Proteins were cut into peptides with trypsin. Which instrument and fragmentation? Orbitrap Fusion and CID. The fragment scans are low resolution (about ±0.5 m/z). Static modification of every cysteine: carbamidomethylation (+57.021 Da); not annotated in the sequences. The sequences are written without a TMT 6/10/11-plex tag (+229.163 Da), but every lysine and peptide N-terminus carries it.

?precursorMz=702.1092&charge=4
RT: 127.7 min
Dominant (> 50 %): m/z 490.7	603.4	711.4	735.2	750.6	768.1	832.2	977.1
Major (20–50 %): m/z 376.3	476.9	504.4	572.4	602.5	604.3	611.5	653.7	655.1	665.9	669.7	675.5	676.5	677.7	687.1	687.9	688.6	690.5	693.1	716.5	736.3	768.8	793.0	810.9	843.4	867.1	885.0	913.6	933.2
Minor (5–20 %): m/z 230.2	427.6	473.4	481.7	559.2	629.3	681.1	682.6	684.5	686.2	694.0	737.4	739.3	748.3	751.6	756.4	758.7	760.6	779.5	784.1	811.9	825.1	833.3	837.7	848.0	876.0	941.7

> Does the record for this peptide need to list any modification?
No modifications to list.

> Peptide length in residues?
Length: 19 residues.

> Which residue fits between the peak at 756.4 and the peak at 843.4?
Subtraction gives 87.0, which matches the residue mass of serine (S) (87.0).

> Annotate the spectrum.
376.3 → y1 +K
504.4 → y2 +Q
603.4 → y3 +V
716.5 → y4 +L
611.5 → y9^2
693.1 → y10^2 +Y
750.6 → y11^2 +D
832.2 → y12^2 +Y
913.6 → y13^2 +Y
756.4 → b4
843.4 → b5 +S
490.7 → b6^2 +H
572.4 → b7^2 +Y
711.4 → b9^2 +YD
793.0 → b10^2 +Y
885.0 → b12^2 +PS
941.7 → b13^2 +I
977.1 → b14^2 +A
735.2 → b16^3 +HL
768.1 → b17^3 +V
810.9 → b18^3 +Q
602.5 → y9-H2O^2
784.1 → b10-H2O^2
876.0 → b12-H2O^2
604.3 → y3 M+1

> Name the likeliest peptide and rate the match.
MYTMSHYYDYPSIAHLVQK (near certain)

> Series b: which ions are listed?
b4, b5, b6, b7, b9, b10, b12, b13, b14, b16, b17 and b18.

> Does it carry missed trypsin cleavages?
None present.

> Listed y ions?
y1, y2, y3, y4, y9, y10, y11, y12 and y13.

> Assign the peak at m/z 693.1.
m/z 693.1 is due to y10^2, that is, the last 10 residues (YPSIAHLVQK), charge 2+.